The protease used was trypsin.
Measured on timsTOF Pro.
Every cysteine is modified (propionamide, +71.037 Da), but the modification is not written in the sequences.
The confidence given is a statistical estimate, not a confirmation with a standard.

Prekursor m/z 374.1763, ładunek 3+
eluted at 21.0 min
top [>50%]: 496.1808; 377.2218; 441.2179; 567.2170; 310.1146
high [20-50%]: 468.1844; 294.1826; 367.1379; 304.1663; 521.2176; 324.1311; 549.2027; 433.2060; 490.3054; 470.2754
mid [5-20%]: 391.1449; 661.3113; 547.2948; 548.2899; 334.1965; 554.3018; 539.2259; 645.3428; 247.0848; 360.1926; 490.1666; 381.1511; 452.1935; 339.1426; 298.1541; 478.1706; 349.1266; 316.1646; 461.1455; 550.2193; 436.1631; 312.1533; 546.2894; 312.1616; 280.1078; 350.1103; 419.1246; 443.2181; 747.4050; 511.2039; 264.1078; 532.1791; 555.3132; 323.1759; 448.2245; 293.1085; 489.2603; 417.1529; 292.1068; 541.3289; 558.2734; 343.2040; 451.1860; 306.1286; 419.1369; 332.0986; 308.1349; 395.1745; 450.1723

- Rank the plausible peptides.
    DGHGEAIM(+15.99)FK, almost certain

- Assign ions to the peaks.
  b3-18 = 292.1068 | y2 = 294.1826 | b3 = 310.1146 | internal HGE = 324.1311 | a4 = 339.1426 | b4-18 = 349.1266 | b4 = 367.1379 | y3-64 = 377.2218 | internal GHGE = 381.1511 | y3 = 441.2179 | a5 = 468.1844 | b5-18 = 478.1706 | y4-64 = 490.3054 | b5 = 496.1808 | a6 = 539.2259 | b6-18 = 549.2027 | y4 = 554.3018 | b6 = 567.2170 | y7-64 = 747.4050